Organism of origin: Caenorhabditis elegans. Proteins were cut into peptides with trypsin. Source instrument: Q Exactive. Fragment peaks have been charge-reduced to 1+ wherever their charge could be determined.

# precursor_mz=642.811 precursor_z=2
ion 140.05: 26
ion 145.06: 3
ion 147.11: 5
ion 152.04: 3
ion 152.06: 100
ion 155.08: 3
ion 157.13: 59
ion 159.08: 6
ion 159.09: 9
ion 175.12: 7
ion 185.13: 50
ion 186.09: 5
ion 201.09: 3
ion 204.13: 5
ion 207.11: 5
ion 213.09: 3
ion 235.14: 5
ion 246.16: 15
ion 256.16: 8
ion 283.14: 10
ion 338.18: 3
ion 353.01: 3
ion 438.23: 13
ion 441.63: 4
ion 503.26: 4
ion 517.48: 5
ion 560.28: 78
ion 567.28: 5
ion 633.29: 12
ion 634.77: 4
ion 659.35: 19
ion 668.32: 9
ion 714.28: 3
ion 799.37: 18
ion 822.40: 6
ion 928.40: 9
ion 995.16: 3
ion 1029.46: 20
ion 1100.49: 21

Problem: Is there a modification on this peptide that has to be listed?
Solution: No, none.

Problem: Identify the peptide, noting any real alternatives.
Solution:
- ALATEMTESFGK (confidence 0.99)

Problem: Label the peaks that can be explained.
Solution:
m/z 147.11: y1
m/z 157.13: a2
m/z 185.13: b2
m/z 204.13: y2
m/z 256.16: b3
m/z 438.23: y4
m/z 567.28: y5
m/z 668.32: y6
m/z 799.37: y7
m/z 928.40: y8
m/z 1029.46: y9
m/z 1100.49: y10

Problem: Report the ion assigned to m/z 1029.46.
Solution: mz=1029.46; ion=y9; description=the last 9 residues (TEMTESFGK), charge 1+

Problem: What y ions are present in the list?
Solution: y1, y2, y4, y5, y6, y7, y8, y9 and y10.

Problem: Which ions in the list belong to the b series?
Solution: b2 and b3.